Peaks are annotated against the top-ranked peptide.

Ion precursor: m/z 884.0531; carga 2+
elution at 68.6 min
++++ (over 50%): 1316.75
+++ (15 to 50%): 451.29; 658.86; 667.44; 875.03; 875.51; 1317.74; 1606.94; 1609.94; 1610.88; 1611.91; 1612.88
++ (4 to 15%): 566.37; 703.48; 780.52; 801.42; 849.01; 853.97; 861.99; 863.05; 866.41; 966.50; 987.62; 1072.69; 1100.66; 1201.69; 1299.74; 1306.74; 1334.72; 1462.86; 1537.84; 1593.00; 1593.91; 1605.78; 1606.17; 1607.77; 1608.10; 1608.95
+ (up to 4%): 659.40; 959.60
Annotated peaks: 451.29 y1, 566.37 y2, 667.44 y3, 780.52 y4, 966.50 y6, 1306.74 y9, 801.42 b4, 987.62 b6, 1100.66 b7, 1201.69 b8, 1316.75 b9, 658.86 b9^2+, 1299.74 b9-17, 959.60 a6, 1072.69 a7, 875.03 p-18^2+, 1317.74 b9 13C
Proposed peptides:
1) [TMTpro]-RQVLSVITDK[TMTpro] (99%)
Molecular formula: C66[13C]14H141N17[15N]4O22
Monoisotopic mass: 1766.0911 Da
Share of listed intensity explained: 50%
Backbone bonds with an ion: 6 of 9
Protein match: Large ribosomal subunit protein bL17 (rplQ, A0A291QDQ5)
Organism: Streptomyces formicae
Observed mass: 1766.092 Da

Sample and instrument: Sample organism: Streptomyces formicae. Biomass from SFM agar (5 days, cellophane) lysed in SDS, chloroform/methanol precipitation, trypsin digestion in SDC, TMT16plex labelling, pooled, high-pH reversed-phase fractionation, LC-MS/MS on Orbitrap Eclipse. Sample conditions: material: whole-cell biomass; medium: SFM agar; time: 5 days growth. Proteins were digested with trypsin. Acquired on Orbitrap Eclipse with CID. The fragment scans are low resolution (about ±0.5 m/z).